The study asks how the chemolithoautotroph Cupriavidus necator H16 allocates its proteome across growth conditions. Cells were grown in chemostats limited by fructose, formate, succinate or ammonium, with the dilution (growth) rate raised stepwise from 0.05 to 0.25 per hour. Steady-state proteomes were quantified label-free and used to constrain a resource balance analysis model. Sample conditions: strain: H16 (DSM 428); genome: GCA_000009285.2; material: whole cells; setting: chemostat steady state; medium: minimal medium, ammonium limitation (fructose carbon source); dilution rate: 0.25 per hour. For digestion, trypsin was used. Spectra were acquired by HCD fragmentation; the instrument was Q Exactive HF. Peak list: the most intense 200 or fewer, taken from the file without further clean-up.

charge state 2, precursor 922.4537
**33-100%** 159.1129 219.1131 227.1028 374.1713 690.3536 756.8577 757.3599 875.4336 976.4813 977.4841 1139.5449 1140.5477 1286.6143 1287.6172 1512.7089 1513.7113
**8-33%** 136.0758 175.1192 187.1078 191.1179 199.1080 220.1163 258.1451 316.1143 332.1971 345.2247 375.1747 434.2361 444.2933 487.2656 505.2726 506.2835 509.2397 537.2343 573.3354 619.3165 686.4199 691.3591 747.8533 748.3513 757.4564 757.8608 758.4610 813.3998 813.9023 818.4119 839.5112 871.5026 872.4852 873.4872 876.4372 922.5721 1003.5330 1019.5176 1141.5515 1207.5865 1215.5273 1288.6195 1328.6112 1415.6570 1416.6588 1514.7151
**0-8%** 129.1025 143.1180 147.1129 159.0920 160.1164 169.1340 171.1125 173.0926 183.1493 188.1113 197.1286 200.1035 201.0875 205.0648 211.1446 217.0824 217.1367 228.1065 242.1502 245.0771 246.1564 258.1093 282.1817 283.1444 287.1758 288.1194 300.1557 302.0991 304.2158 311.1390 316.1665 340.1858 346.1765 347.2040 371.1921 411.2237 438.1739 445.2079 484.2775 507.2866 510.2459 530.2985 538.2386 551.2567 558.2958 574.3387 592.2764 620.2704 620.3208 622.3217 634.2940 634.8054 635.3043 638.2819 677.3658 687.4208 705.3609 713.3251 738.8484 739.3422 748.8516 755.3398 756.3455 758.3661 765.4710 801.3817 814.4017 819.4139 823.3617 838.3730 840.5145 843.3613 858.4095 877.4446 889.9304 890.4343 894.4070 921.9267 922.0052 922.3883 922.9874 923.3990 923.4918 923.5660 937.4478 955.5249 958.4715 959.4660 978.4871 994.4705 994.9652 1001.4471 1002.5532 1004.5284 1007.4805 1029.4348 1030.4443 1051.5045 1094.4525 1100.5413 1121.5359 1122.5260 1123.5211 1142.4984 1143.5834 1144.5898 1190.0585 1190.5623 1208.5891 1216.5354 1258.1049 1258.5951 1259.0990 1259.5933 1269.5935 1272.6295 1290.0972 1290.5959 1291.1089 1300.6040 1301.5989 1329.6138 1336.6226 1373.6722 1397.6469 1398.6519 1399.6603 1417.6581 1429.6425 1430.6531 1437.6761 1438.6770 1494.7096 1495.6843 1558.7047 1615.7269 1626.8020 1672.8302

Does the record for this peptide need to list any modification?
None.

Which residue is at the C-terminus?
R, that is, arginine.

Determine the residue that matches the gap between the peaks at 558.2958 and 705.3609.
The spacing of 147.0651 matches phenylalanine (F), whose residue mass is 147.0684.

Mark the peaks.
175.1192,y(1)
246.1564,y(2)
347.2040,y(3)
434.2361,y(4)
505.2726,y(5)
619.3165,y(6)
690.3536,y(7)
818.4119,y(8)
875.4336,y(9)
976.4813,y(10)
1139.5449,y(11)
1286.6143,y(12)
1415.6570,y(13)
1512.7089,y(14)
756.8577,y(14)^2+
813.3998,y(15)^2+
219.1131,b(2)
332.1971,b(3)
558.2958,b(5)
705.3609,b(6)
487.2656,y(5)-H2O
801.3817,y(8)-NH3
858.4095,y(9)-NH3
958.4715,y(10)-H2O
1121.5359,y(11)-H2O
1269.5935,y(12)-NH3
634.8054,y(12)-H2O^2+
1397.6469,y(13)-H2O
1494.7096,y(14)-H2O
1495.6843,y(14)-NH3
747.8533,y(14)-H2O^2+
1207.5865,b(11)-H2O
191.1179,a(2)
530.2985,a(5)
677.3658,a(6)
173.0926,TA internal
183.1493,LP-CO internal
199.1080,PE-CO internal
200.1035,QA internal
211.1446,LP internal
227.1028,PE internal
282.1817,ALP internal
283.1444,FY-CO internal
311.1390,FY internal
340.1858,LPE internal
374.1713,PEF internal
411.2237,ALPE internal
537.2343,PEFY internal
638.2819,PEFYT internal
136.0758,imm. Y
220.1163,b(2) M+1
228.1065,PE internal M+1
375.1747,PEF internal M+1
538.2386,PEFY internal M+1
620.3208,y(6) M+1
635.3043,y(12)-H2O^2+ M+1
691.3591,y(7) M+1
748.3513,y(14)-H2O^2+ M+1
748.8516,y(14)-H2O^2+ M+2
757.3599,y(14)^2+ M+1
757.8608,y(14)^2+ M+2
758.3661,y(14)^2+ M+3
813.9023,y(15)^2+ M+1
814.4017,y(15)^2+ M+2
819.4139,y(8) M+1
876.4372,y(9) M+1
877.4446,y(9) M+2
977.4841,y(10) M+1
978.4871,y(10) M+2
1140.5477,y(11) M+1
1141.5515,y(11) M+2
1208.5891,b(11)-H2O M+1
1287.6172,y(12) M+1
1288.6195,y(12) M+2
1398.6519,y(13)-H2O M+1
1399.6603,y(13)-H2O M+2
1416.6588,y(13) M+1
1417.6581,y(13) M+2
1513.7113,y(14) M+1
1514.7151,y(14) M+2

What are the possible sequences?
FALPEFYTGQANASTAR (99%)